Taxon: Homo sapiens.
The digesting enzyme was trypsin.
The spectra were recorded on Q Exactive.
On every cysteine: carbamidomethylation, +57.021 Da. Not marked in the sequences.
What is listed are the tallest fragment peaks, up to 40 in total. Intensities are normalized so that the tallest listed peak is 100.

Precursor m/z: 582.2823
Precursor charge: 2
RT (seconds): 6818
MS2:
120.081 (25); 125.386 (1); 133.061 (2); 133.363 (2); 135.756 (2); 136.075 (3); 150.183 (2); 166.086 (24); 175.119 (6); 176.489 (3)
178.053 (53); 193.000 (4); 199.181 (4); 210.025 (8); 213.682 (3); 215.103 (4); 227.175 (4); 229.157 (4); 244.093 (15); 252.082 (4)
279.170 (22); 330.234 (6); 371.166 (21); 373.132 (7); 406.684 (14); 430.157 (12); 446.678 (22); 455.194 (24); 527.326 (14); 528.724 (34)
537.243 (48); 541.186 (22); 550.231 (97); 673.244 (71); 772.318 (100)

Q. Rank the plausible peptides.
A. DQEGQDVLLF
Assignment confidence: secure, 99%
Lower-ranked matches: none found

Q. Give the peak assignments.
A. immonium F at 120.081; y1 at 166.086; LL-CO internal at 199.181; DV internal at 215.103; LL internal at 227.175; b2 at 244.093; y2 at 279.170; b3 at 373.132; b4 at 430.157; b5-NH3 at 541.186; b6 at 673.244; b7 at 772.318

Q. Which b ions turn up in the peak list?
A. b2, b3, b4, b6 and b7.

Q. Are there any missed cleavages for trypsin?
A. There are none.

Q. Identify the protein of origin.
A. ATP synthase F(1) complex subunit beta, mitochondrial (ATP5F1B, P06576), residues 295 to 304.